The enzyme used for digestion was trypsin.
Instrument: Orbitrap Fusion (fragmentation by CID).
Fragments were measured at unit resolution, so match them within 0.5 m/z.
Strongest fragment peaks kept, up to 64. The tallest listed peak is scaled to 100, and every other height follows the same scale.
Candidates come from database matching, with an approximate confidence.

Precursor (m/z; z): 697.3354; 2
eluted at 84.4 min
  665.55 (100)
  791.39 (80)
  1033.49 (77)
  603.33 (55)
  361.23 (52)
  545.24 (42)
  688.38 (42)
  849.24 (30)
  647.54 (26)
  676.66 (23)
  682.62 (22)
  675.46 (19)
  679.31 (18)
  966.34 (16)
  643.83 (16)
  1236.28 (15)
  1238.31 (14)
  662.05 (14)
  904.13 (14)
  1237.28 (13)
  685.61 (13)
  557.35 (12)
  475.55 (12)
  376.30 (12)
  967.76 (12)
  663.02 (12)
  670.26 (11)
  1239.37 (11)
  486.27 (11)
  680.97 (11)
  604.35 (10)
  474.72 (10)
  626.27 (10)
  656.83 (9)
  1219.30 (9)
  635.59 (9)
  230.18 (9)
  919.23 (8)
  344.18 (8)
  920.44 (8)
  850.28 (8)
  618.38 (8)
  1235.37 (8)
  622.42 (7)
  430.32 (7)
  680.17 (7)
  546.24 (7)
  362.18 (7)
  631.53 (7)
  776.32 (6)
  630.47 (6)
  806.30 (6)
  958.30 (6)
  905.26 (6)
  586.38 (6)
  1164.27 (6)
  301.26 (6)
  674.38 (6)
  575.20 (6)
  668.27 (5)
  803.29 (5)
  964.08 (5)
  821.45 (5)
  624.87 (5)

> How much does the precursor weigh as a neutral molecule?
A neutral mass of 1392.656 Da follows from (m/z − 1.00728) × 2.

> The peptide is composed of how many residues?
The peptide has 9 residues.

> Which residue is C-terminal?
Residue: arginine (R).

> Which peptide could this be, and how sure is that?
[TMT6plex]-AEDMDLEWR (99%)

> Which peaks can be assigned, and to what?
b5 (791.39), b7 (1033.49), y4 (603.33), y2 (361.23), b3 (545.24), p-H2O 2+ (688.38), y4 isotope (604.35), y2-NH3 (344.18), b2 (430.32), b3 isotope (546.24), y2 isotope (362.18), y4-NH3 (586.38), b1 (301.26)

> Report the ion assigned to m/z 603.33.
The m/z 603.33 peak is y4, meaning the last 4 residues (LEWR), charge 1+.

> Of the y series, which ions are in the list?
y2 and y4.